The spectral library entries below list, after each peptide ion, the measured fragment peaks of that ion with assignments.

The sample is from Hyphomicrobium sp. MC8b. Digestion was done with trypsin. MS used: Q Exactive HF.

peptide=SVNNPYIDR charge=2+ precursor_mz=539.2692
84.081 8
86.097 37 imm(L/I)
87.056 21 imm(N)
110.071 32
112.087 7 imm(R-NH3)
114.091 6
120.081 6
129.102 12
136.075 3 imm(Y)
155.118 7
158.092 6 y(1)-NH3
159.113 100 a(2)
175.119 52 y(1)
183.113 7
184.071 13
187.107 21 b(2)
187.143 3
200.140 20
212.066 8
213.936 4
229.092 10 int NN
233.128 9 int PY-CO
261.123 9 int PY
290.146 11 y(2)
301.057 3
301.150 8 b(3)
332.177 6 y(5)²⁺
372.170 17
403.228 11 y(3)
566.292 17 y(4)
634.305 3
646.321 6 y(5)-NH3
663.344 60 y(5)
747.385 3
748.391 6
777.386 10 y(6)
848.430 8
849.434 10
874.393 6
891.428 21 y(7)
Confidence in the match: high

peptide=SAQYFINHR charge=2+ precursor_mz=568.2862
84.045 31 imm(Q-NH3)
86.097 10 imm(L/I)
87.056 5 imm(N)
101.071 100 imm(Q)
110.071 13 imm(H)
120.081 27 imm(F)
131.081 75 a(2)
136.075 15 imm(Y)
158.092 4 y(1)-NH3
159.076 40 b(2)
175.119 50 y(1)
176.103 6
200.102 5 int AQ
213.156 4
213.176 3
246.123 11
247.106 11
252.108 10 int NH
252.144 9
264.135 5 int QY-CO
274.120 4
283.144 10 int YF-CO
287.135 18 b(3)
292.127 4 int QY
294.169 4 y(2)-H2O
295.151 13 y(2)-NH3
311.139 4 int YF
312.177 15 y(2)
343.685 4
349.157 4
409.193 17 y(3)-NH3
426.219 30 y(3)
480.246 5
539.304 37 y(4)
669.341 6 y(5)-NH3
686.371 64 y(5)
832.400 4
849.436 52 y(6)
960.458 10 y(7)-NH3
977.496 11 y(7)
Confidence in the match: high

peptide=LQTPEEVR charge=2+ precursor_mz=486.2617
70.066 15 imm(P)
72.081 5 imm(V)
84.045 8 imm(E-H2O)
84.081 4
86.097 100 imm(L/I)
101.071 2 imm(Q)
102.055 2 imm(E)
112.087 2 imm(R-NH3)
129.102 2
131.118 39
153.102 2
158.092 2 y(1)-NH3
175.119 22 y(1)
181.097 2 int TP-H2O
199.107 2 int TP
200.623 2
208.097 9
212.102 6 int QT-H2O
213.087 4
213.167 5
214.155 2 a(2)
225.123 20 b(2)-NH3
227.102 7 int PE
230.113 5 int QT
242.150 33 b(2)
257.160 2 y(2)-NH3
264.133 6
274.187 36 y(2)
315.166 15 y(5)²⁺
356.147 8 int PEE
403.230 12 y(3)
411.708 7
412.203 2
514.258 2 y(4)-H2O
532.271 8 y(4)
612.295 4 y(5)-NH3
629.324 45 y(5)
686.348 16
730.371 27 y(6)
841.401 6 y(7)-NH3
Confidence in the match: high

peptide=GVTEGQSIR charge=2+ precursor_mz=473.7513
70.066 6
72.081 23 imm(V)
74.061 17 imm(T)
84.081 11
86.097 69 imm(L/I)
101.071 7 imm(Q)
112.087 7 imm(R-NH3)
129.102 100 a(2)
130.086 6
141.102 4
142.122 13
147.113 12
152.107 3
157.097 23 b(2)
158.092 4 y(1)-NH3
169.133 4
175.119 66 y(1)
187.144 15
203.102 18 int TE-CO
213.082 9
215.137 9
231.096 10 int TE
240.133 10 b(3)-H2O
260.195 10
271.176 4 y(2)-NH3
272.175 4
276.166 3
300.169 4
344.168 9
359.116 4
375.231 12 y(3)
486.264 4 y(4)-NH3
503.290 21 y(4)
560.315 62 y(5)
561.311 10
618.315 10
689.355 14 y(6)
733.347 18
790.399 21 y(7)
834.386 10
Confidence in the match: high

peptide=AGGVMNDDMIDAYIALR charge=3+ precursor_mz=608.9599
129.102 16
136.076 96 imm(Y)
156.113 10
157.133 17 int IA-CO
158.092 19 a(3)
159.077 8
175.119 75 y(1)
185.129 20 int IA
186.087 16 b(3)
207.113 9 int AY-CO
229.118 11 int ID
230.077 12 int ND
235.108 8 int AY
246.090 8 int MN
249.160 17 int YI-CO
257.160 33 a(4)
271.176 24 y(2)-NH3
277.154 10 int YI
285.156 17 b(4)
288.203 21 y(2)
295.176 9
323.171 13
342.214 17 y(3)-NH3
345.103 17 int NDD
348.191 14 int AYI
350.134 23 int DAY
355.070 8
359.240 68 y(3)
361.117 8 int MND
416.199 8 b(5)
459.117 11
472.325 86 y(4)
476.144 22 int MNDD
630.338 11
635.388 68 y(5)
706.424 68 y(6)
743.264 8 b(8)-NH3
760.290 13 b(8)
821.452 100 y(7)
934.536 18 y(8)
Confidence in the match: high